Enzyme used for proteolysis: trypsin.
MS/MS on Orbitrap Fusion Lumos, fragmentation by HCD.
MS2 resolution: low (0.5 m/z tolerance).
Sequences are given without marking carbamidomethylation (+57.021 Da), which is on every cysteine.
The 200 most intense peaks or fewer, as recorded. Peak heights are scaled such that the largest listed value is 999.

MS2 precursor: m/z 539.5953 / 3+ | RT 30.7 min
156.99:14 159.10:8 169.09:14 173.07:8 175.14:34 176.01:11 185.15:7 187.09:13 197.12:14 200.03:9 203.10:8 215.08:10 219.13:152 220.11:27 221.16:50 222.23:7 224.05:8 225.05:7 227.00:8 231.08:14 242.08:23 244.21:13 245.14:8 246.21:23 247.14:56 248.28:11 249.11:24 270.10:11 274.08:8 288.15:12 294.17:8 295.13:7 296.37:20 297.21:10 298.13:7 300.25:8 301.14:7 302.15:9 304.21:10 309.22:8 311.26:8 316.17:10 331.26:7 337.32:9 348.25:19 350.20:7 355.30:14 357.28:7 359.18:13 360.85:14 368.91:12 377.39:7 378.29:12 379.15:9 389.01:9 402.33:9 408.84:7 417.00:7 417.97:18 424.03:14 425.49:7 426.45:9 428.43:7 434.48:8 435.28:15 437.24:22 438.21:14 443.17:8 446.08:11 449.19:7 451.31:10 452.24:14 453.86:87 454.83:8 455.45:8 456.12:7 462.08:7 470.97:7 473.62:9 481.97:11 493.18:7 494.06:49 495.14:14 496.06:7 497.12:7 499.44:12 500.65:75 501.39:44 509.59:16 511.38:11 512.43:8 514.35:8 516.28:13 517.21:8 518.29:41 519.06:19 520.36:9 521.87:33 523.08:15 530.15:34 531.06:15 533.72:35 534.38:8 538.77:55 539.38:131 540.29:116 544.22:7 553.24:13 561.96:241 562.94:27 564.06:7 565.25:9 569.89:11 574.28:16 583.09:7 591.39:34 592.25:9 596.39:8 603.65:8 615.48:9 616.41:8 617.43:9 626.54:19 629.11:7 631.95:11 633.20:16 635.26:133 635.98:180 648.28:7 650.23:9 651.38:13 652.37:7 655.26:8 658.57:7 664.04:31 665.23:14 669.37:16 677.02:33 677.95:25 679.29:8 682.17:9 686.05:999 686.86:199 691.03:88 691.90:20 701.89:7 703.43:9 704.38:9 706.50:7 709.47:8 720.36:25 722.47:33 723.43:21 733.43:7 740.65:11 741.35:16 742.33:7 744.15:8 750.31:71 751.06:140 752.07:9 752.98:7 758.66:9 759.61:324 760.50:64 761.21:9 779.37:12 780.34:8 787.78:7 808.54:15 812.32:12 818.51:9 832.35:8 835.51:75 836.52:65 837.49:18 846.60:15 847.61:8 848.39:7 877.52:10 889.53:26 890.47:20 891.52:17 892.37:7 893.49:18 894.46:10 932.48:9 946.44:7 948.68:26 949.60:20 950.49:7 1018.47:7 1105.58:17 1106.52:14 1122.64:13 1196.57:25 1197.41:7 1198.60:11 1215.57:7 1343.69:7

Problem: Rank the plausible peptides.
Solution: VFTFSEGEEPYRR (confidence 99%)

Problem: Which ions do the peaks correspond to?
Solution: y1 (175.14), y4 (591.39), y4++ (296.37), y5 (720.36), y7++ (453.86), y8++ (518.29), y9++ (561.96), y10++ (635.26), y11++ (686.05), y12++ (759.61), b2 (247.14), a2 (219.13), parent-H2O+++ (533.72), y4 M+1 (592.25)

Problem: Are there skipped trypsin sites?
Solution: Yes, 1: after R12.

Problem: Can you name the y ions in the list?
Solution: y1, y4, y5, y7, y8, y9, y10, y11 and y12.

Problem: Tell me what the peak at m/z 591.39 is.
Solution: The ion y4 accounts for m/z 591.39: the last 4 residues (PYRR), charge 1+.